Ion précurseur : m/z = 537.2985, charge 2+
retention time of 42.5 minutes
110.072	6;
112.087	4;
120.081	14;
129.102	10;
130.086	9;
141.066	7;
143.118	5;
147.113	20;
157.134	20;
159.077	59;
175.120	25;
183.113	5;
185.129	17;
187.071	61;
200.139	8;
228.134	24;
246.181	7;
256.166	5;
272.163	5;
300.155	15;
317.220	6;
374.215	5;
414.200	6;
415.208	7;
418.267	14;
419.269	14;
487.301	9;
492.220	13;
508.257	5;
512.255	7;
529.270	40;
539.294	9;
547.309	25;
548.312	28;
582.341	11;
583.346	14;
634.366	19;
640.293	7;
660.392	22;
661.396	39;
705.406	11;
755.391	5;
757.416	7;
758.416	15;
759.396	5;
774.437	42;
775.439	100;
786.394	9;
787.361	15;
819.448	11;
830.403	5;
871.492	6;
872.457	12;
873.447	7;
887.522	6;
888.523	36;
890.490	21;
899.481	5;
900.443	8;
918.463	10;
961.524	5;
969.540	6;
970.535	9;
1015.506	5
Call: DALNIETAVK (99%)
PTMs: none; Calculated monoisotopic mass: 1072.5764 Da; Error: +5.6 ppm; Bond coverage: 8 of 9; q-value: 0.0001; Protein: Annexin A2 (Anxa2, P07356); Residues: 38-47; Order not shown by the fragments: D1-A2
Ion assignments:
110.072	6 [none];
112.087	4 [none];
120.081	14 [none];
129.102	10 [y1-H2O];
130.086	9 [y1-NH3];
141.066	7 [none];
143.118	5 [none];
147.113	20 [y1];
157.134	20 [none];
159.077	59 [a2];
175.120	25 [none];
183.113	5 [none];
185.129	17 [none];
187.071	61 [b2];
200.139	8 [none];
228.134	24 [none];
246.181	7 [y2];
256.166	5 [none];
272.163	5 [a3];
300.155	15 [b3];
317.220	6 [y3];
374.215	5 [none];
414.200	6 [b4];
415.208	7 [none];
418.267	14 [y4];
419.269	14 [none];
487.301	9 [none];
492.220	13 [none];
508.257	5 [none];
512.255	7 [none];
529.270	40 [none];
539.294	9 [none];
547.309	25 [y5];
548.312	28 [none];
582.341	11 [none];
583.346	14 [none];
634.366	19 [none];
640.293	7 [none];
660.392	22 [y6];
661.396	39 [none];
705.406	11 [none];
755.391	5 [none];
757.416	7 [y7-NH3];
758.416	15 [none];
759.396	5 [none];
774.437	42 [y7];
775.439	100 [none];
786.394	9 [none];
787.361	15 [none];
819.448	11 [none];
830.403	5 [none];
871.492	6 [none];
872.457	12 [none];
873.447	7 [none];
887.522	6 [y8];
888.523	36 [none];
890.490	21 [none];
899.481	5 [none];
900.443	8 [none];
918.463	10 [none];
961.524	5 [none];
969.540	6 [none];
970.535	9 [none];
1015.506	5 [none]

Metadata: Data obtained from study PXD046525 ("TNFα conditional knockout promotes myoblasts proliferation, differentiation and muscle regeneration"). The specimen is from Mus musculus. Experimental condition: material: primary myoblasts; genotype: floxed control (Tnf flox); time: 2 days differentiation; extract: nuclear protein fraction. Digestion protease: trypsin. Acquisition details: instrument Orbitrap Exploris 480, fragmentation HCD.